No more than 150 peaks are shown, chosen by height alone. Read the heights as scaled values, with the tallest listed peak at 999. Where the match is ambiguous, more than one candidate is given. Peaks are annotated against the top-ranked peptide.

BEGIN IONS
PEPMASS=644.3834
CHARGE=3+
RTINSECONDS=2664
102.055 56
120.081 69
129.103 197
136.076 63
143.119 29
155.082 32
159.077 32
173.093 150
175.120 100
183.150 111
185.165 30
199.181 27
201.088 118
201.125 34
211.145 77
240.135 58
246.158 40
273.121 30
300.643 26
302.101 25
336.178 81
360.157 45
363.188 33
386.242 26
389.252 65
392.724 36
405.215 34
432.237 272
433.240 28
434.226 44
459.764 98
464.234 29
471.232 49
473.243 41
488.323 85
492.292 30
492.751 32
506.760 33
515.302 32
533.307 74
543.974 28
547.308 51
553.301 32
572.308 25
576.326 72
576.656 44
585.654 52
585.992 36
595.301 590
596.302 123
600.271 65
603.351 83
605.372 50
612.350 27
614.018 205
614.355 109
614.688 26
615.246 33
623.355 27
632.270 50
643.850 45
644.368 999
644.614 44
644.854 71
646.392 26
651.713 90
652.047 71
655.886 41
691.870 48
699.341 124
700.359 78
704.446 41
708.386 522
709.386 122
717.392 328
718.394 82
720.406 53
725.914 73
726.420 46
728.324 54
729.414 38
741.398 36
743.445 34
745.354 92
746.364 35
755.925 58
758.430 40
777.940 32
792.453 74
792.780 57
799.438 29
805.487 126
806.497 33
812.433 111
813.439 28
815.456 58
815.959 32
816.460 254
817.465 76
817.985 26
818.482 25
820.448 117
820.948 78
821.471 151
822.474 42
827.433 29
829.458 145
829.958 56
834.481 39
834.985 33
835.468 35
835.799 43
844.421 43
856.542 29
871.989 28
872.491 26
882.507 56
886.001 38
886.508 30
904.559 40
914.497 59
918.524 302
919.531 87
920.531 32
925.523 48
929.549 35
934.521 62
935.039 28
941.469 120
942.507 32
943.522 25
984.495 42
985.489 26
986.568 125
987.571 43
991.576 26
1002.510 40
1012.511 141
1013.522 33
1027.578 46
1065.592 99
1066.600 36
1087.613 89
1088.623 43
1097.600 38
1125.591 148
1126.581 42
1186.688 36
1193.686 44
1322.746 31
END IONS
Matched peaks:
mz,ion
492.292,y(4)
605.372,y(5)
704.446,y(6)
805.487,y(7)
904.559,y(8)
914.497,b(9)
1027.578,b(10)
129.103,y(1)-H2O
1186.688,y(11)-NH3
886.508,a(9)
102.055,imm(E)
806.497,y(7) M+1
Best candidate: AKLSTLNGELVTVLTIMK
Estimated probability: 0.90
PTMs: none
Precursor error: +5.7 ppm
Bonds covered: 6 of 17
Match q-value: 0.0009
Measured neutral mass: 1930.128 Da
Another precursor seems to contribute: AEENRVIEAIKEKFPLLYWAR/4 at m/z 644.61, with y(1) 175.120, b(2) 201.088, y(2) 246.158, y(3) 432.237, y(4) 595.301, b(6) 699.341, y(5) 708.386, b(7) 812.433, y(6) 821.471, y(7) 918.524, b(8) 941.469, b(9) 1012.511, y(8) 1065.592, b(10) 1125.591, y(9) 1193.686

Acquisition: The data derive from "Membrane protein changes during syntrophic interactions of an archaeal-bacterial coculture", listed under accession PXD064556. The study's record names Nitratidesulfovibrio vulgaris str. Hildenborough and Methanococcus maripaludis S2. Sample details: material: whole cells; medium: CCMA medium, anaerobic, 37 °C; time: stationary phase. The proteins had been digested by trypsin. Spectra from Orbitrap Exploris 480, fragmentation method HCD.